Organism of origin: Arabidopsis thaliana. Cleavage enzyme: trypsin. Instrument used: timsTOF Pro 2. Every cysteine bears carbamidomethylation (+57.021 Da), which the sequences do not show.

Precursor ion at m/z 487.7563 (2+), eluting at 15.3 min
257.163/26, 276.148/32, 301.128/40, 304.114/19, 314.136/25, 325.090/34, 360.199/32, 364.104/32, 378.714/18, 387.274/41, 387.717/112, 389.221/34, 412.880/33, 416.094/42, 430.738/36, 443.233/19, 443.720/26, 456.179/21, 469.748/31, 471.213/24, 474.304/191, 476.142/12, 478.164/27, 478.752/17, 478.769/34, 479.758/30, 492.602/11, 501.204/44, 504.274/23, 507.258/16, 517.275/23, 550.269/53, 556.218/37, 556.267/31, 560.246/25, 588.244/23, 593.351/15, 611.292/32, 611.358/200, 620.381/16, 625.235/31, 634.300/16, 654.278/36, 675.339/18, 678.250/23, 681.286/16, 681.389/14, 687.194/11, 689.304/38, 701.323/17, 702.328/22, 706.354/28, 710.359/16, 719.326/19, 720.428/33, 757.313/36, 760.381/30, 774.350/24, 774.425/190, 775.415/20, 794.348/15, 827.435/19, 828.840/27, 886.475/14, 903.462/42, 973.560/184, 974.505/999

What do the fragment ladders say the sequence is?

Precursor m/z = 487.7563, charge = 2+, neutral mass = 973.498 Da.

y series, read from the C-terminus, starting from water plus a proton (19.018):
y? 387.274: +368.256 = an unread stretch
y? 474.304: +87.030 = S
y? 611.358: +137.054 = H
y? 774.425: +163.067 = Y
y? 903.462: +129.037 = E
Last y ion to MH+: 71.04 = A

b fragments, read from the N-terminus, starting with one proton (1.007):
b? 501.204: +500.197 = an unread stretch
b? 588.244: +87.040 = S
b? 701.323: +113.079 = L/I
Final b -> MH+ less water: 255.17 = a gap that may be R + V (this step gives no order)

That gives AEYHSL<255.17>; these steps do not settle the rest. L = Leu or Ile.

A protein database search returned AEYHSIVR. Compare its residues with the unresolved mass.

VR weighs 255.170, for the gap of 255.17.
The peptide's calculated mass is 973.498 Da.

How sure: almost certain, 99%
Labelled peaks: 974.505 is prec, 611.358 is y5, 474.304 is y4, 774.425 is y6, 387.717 is y6++, 501.204 is b4, 903.462 is y7, 387.274 is y3, 257.163 is y2-NH3, 443.720 is y7-NH3++, 560.246 is a5, 588.244 is b5, 443.233 is y7-H2O++, 378.714 is y6-H2O++, 478.752 is prec-H2O++, 701.323 is b6, 593.351 is y5-H2O